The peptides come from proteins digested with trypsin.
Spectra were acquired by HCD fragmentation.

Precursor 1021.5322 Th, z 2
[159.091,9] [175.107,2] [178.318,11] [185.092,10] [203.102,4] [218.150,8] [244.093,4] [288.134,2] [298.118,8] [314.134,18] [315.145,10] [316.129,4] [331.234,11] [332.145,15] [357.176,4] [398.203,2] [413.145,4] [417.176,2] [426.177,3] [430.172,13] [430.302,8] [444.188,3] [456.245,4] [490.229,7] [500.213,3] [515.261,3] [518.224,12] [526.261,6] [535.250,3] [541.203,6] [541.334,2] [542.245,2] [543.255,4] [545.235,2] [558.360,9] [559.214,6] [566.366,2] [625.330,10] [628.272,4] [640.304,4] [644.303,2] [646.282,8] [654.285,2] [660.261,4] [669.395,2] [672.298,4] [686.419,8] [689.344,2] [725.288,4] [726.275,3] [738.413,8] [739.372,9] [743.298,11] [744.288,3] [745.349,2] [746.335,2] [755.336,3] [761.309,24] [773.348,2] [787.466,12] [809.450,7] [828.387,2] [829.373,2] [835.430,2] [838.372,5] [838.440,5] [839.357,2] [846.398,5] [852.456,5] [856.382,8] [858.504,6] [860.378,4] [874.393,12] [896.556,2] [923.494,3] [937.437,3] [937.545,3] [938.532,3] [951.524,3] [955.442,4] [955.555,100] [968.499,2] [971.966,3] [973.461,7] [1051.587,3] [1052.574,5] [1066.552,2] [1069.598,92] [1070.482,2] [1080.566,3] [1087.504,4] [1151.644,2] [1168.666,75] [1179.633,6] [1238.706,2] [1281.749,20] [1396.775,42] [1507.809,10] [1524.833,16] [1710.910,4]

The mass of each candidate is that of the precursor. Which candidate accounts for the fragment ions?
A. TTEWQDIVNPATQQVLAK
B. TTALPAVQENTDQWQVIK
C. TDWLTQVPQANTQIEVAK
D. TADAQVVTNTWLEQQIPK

A, peptide TTEWQDIVNPATQQVLAK.

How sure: firm
Fragment ions:
| m/z | ion |
|---|---|
| 159.09 | Imm-W |
| 175.11 | a(2) |
| 185.09 | b(2)-H2O |
| 203.10 | b(2) |
| 218.15 | y(2) |
| 244.09 | int. QD |
| 288.13 | int. EW-CO |
| 298.12 | int. EW-H2O |
| 314.13 | b(3)-H2O |
| 315.15 | int. WQ |
| 316.13 | int. EW |
| 331.23 | y(3) |
| 332.15 | b(3) |
| 357.18 | int. QDI |
| 398.20 | int. PATQ |
| 417.18 | int. TEW |
| 426.18 | int. EWQ-H2O |
| 430.17 | int. WQD |
| 430.30 | y(4) |
| 444.19 | int. EWQ |
| 456.25 | int. QDIV |
| 490.23 | a(4) |
| 500.21 | b(4)-H2O |
| 518.22 | b(4) |
| 526.26 | int. PATQQ |
| 541.33 | y(5)-NH3 |
| 543.26 | int. WQDI |
| 545.24 | int. TEWQ |
| 558.36 | y(5) |
| 559.21 | int. EWQD |
| 625.33 | int. PATQQV |
| 628.27 | b(5)-H2O |
| 646.28 | b(5) |
| 669.40 | y(6)-NH3 |
| 686.42 | y(6) |
| 743.30 | b(6)-H2O |
| 744.29 | b(6)-NH3 |
| 761.31 | b(6) |
| 787.47 | y(7) |
| 846.40 | a(7) |
| 856.38 | b(7)-H2O |
| 858.50 | y(8) |
| 874.39 | b(7) |
| 937.55 | y(9)-H2O |
| 938.53 | y(9)-NH3 |
| 955.44 | b(8)-H2O |
| 955.56 | y(9) |
| 973.46 | b(8) |
| 1051.59 | y(10)-H2O |
| 1052.57 | y(10)-NH3 |
| 1069.60 | y(10) |
| 1070.48 | b(9)-NH3 |
| 1087.50 | b(9) |
| 1151.64 | y(11)-NH3 |
| 1168.67 | y(11) |
| 1281.75 | y(12) |
| 1396.78 | y(13) |
| 1507.81 | y(14)-NH3 |
| 1524.83 | y(14) |
| 1710.91 | y(15) |